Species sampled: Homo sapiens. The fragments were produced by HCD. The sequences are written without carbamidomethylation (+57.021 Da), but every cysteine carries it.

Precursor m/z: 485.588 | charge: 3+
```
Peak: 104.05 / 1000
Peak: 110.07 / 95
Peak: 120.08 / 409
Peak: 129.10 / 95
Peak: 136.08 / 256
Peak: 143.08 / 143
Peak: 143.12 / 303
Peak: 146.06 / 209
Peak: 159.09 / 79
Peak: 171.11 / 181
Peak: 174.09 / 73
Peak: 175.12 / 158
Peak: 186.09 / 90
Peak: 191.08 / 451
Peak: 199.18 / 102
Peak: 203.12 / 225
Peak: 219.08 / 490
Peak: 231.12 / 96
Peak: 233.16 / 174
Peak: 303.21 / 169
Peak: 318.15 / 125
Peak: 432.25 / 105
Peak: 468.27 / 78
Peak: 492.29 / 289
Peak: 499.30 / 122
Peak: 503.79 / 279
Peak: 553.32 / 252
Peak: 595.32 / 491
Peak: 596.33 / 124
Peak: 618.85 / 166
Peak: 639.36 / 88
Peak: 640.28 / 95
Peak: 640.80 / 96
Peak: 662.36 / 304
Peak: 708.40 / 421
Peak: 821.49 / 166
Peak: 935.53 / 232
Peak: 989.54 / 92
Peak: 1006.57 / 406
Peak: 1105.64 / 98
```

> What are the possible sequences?
MSMVANLLYEKR, very strong

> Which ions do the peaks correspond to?
immonium M	104.05
immonium Y	136.08
int VA-28	143.12
int VA	171.11
y_1	175.12
int AN	186.09
a_2	191.08
int MV-28	203.12
b_2	219.08
int MV	231.12
y_2	303.21
int SMV	318.15
y_3	432.25
y_7^2	468.27
y_8^2	503.79
y_9^2	553.32
y_4	595.32
y_10^2	618.85
y_11^2	662.36
y_5	708.40
y_6	821.49
y_7	935.53
y_8-17	989.54
y_8	1006.57
y_9	1105.64

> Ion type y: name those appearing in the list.
y1, y2, y3, y4, y5, y6, y7, y8, y9, y10 and y11.